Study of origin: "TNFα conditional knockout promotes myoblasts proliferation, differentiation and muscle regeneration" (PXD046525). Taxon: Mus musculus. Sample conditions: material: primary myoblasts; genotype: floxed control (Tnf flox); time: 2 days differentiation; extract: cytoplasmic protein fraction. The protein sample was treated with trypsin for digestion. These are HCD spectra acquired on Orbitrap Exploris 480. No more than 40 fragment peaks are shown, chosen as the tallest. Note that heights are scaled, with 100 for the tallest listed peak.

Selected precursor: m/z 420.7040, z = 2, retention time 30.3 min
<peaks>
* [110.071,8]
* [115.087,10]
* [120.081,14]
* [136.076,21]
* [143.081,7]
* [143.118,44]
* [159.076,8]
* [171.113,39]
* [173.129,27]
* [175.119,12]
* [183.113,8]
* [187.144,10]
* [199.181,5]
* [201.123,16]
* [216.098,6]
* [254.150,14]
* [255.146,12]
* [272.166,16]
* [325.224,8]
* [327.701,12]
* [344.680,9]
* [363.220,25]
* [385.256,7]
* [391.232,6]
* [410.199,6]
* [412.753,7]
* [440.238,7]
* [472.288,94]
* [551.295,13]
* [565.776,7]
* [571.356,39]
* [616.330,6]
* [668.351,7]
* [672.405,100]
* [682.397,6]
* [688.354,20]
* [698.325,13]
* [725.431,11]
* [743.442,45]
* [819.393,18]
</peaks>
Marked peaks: -
Candidates: no confident match
Precursor neutral mass: 839.393 Da